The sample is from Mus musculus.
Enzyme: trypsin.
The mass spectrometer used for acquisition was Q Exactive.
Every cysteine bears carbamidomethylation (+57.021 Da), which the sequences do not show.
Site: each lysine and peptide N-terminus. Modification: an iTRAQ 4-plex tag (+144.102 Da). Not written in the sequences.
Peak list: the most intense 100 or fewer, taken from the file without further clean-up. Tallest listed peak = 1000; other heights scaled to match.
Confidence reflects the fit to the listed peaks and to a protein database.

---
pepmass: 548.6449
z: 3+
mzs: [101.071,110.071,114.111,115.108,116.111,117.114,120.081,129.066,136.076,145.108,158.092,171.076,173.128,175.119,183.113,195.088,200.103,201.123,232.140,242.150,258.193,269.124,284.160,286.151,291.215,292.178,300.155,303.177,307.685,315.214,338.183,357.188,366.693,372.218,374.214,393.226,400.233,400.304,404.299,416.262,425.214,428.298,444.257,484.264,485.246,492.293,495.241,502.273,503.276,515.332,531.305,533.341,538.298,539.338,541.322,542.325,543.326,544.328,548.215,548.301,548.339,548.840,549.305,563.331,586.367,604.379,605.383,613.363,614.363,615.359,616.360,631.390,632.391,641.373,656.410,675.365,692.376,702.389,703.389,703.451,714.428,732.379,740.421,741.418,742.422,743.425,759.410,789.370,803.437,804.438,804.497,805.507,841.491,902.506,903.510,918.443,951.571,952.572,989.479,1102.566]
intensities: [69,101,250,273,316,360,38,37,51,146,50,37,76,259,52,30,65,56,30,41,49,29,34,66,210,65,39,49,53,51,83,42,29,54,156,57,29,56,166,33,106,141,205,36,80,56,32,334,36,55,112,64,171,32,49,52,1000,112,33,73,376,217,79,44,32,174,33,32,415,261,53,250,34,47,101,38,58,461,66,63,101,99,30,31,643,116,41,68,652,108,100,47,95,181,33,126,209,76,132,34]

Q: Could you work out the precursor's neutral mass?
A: M = (m/z − 1.00728) × 3 = 1642.913 Da.

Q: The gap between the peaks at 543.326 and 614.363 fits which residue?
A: That is a gap of 71.037, so it matches alanine (A) (residue mass 71.037).

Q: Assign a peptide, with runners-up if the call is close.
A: LGLDAQVTSIQAQR (prob. 99%)

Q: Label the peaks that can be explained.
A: b4 (543.326); y7 (803.437); b6 (742.422); y6 (702.389); b5 (614.363); reporter (117.114); y4 (502.273); reporter (116.111); reporter (115.108); y1 (175.119); reporter (114.111); y8 (902.506); y3 (374.214); intact tag (145.108); b3 (428.298); b6 iso1 (743.425); b4 iso1 (544.328); y7 iso1 (804.438); a6 (714.428); b7 (841.491); y4-NH3 (485.246); int(VT-CO) (173.128); imm Q (101.071); y6 iso1 (703.389); y2-NH3 (286.151); int(AQ) (200.103); a3 (400.304); int(VT) (201.123); a4 (515.332); int(VT-H2O) (183.113); b2 (315.214); y1-NH3 (158.092); b1 (258.193); y2 (303.177); y3-NH3 (357.188); int(IQ) (242.150); int(LDA) (300.155); y4-H2O (484.264); y4 iso1 (503.276); y8 iso1 (903.510); a5 (586.367)

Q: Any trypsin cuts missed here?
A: None.

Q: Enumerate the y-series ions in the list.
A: y1, y2, y3, y4, y6, y7 and y8.

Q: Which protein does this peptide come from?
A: Cilia- and flagella-associated protein 53 (Cfap53, Q9D439), residues 232 to 245.

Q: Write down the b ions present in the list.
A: b1, b2, b3, b4, b5, b6 and b7.